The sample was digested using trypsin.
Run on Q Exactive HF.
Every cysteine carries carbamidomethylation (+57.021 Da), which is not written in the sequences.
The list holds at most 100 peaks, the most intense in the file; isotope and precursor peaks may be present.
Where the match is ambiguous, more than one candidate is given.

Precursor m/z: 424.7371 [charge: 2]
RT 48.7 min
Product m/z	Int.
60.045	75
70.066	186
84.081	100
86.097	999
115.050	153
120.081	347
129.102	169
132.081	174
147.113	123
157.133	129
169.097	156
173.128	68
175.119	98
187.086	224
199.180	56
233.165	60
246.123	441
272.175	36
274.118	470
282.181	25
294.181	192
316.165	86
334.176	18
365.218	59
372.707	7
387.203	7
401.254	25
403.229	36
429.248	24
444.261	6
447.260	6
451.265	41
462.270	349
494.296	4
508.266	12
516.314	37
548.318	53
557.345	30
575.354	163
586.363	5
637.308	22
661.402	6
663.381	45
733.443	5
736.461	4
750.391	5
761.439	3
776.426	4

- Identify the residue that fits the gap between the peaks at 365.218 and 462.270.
  The difference is 97.052, which corresponds to proline (P), residue mass 97.053.

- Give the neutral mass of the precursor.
  Subtract 1.00728 from the m/z and multiply the result by 2: 847.460 Da.

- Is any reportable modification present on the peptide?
  No.

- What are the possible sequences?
  SWIPAFK, 99%

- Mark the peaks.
  60.045 -> a1, 70.066 -> P immonium, 84.081 -> K-NH3 immonium, 86.097 -> L/I immonium, 120.081 -> F immonium, 129.102 -> y1-H2O, 147.113 -> y1, 169.097 -> internal-PA, 246.123 -> a2, 274.118 -> b2, 282.181 -> internal-IPA, 294.181 -> y2, 316.165 -> internal-PAF, 365.218 -> y3, 372.707 -> y6-NH3++, 387.203 -> b3, 429.248 -> internal-IPAF, 444.261 -> y4-H2O, 462.270 -> y4, 575.354 -> y5, 761.439 -> y6

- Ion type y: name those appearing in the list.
  y1, y2, y3, y4, y5 and y6.